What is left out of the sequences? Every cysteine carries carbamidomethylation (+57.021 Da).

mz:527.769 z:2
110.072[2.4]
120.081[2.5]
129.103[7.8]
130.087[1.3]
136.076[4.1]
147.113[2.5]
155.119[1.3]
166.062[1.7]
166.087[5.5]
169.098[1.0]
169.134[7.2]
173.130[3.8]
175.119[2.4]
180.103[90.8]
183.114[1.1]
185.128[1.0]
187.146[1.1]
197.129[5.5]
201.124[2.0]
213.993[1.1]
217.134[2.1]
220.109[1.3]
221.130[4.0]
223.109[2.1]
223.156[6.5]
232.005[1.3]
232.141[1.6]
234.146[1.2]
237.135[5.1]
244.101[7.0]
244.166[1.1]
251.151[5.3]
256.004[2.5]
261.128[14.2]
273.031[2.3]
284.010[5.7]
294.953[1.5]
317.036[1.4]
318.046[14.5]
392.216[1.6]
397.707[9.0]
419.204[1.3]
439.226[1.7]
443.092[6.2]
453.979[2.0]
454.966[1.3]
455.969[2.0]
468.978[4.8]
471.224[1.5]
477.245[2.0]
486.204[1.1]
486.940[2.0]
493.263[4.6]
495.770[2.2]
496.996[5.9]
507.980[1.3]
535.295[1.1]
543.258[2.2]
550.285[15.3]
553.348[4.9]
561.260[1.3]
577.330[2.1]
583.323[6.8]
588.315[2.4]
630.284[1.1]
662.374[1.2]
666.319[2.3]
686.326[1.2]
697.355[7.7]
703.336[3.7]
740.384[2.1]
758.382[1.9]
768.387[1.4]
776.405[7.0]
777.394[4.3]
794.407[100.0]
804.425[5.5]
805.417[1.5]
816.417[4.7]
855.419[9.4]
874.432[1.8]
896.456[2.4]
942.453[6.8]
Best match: LM[+15.9949]PFGTGTSK (almost certain, 99%)
Modified residues: oxidation on M2
Cleavages seen: 8 of 9
Protein: Cytochrome P450 7B1 (CYP7B1, O75881)
Protein positions: 439-448
Species: Homo sapiens
Observed mass: 1053.523 Da
Stretches of unproven order: G7-T8
Peak assignments: 120.081 is immonium F | 129.103 is y1-18 | 130.087 is y1-17 | 147.113 is y1 | 197.129 is b2-64 | 234.146 is y2 | 261.128 is b2 | 392.216 is y4 | 397.707 is y8(2+) | 439.226 is y9-64(2+) | 471.224 is y9(2+) | 493.263 is y5 | 495.770 is p-64(2+) | 550.285 is y6 | 697.355 is y7 | 794.407 is y8

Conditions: The biological material was derived from Homo sapiens. Fragmentation used: HCD.